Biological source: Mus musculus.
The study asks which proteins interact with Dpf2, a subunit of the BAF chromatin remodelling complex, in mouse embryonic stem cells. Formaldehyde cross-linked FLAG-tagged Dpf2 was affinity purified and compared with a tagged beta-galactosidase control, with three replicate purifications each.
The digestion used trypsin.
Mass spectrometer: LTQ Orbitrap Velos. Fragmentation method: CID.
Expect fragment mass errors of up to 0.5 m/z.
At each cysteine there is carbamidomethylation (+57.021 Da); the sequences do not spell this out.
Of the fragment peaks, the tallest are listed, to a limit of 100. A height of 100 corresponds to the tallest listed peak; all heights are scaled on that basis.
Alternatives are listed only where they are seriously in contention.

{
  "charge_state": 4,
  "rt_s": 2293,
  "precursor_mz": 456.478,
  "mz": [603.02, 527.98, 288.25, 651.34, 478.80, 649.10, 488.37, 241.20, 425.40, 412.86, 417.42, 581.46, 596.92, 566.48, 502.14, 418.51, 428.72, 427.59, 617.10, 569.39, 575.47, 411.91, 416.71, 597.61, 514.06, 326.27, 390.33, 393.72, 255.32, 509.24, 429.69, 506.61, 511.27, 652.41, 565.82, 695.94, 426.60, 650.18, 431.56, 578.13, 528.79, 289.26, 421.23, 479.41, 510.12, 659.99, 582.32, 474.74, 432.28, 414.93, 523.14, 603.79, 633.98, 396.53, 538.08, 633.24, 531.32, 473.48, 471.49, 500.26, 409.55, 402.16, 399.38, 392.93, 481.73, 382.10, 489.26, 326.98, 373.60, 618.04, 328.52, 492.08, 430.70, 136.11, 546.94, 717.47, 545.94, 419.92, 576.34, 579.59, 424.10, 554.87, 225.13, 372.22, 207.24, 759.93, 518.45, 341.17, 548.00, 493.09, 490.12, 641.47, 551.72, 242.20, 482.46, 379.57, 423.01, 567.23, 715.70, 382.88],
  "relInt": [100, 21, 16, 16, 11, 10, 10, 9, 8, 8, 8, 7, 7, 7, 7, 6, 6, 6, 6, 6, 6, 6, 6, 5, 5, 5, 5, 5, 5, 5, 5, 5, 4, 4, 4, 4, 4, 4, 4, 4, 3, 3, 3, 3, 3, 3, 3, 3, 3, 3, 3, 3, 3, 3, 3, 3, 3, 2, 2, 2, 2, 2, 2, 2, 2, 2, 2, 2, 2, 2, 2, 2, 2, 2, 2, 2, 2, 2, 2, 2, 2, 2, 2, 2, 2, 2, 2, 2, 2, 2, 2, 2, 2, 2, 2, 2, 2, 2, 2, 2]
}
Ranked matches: {"QNFHM(ox)EQLKYAELR": 0.99}
Molecular formula: C80H123N23O24S
Intensity explained: 20%
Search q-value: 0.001
Protein: SWI/SNF complex subunit SMARCC1 (Smarcc1, P97496)
Protein positions: 939-952
Species: Mus musculus
Stretches of unproven order: Q1-N2, M5-K9, L13-R14
Ions assigned:
- 288.25: y2 +LR
- 417.42: y3 +E
- 488.37: y4 +A
- 651.34: y5 +Y
- 649.10: y10^2+
- 478.80: y11^3+ +H
- 527.98: y12^3+ +F
- 136.11: imm. Y
- 489.26: y4 M+1
- 652.41: y5 M+1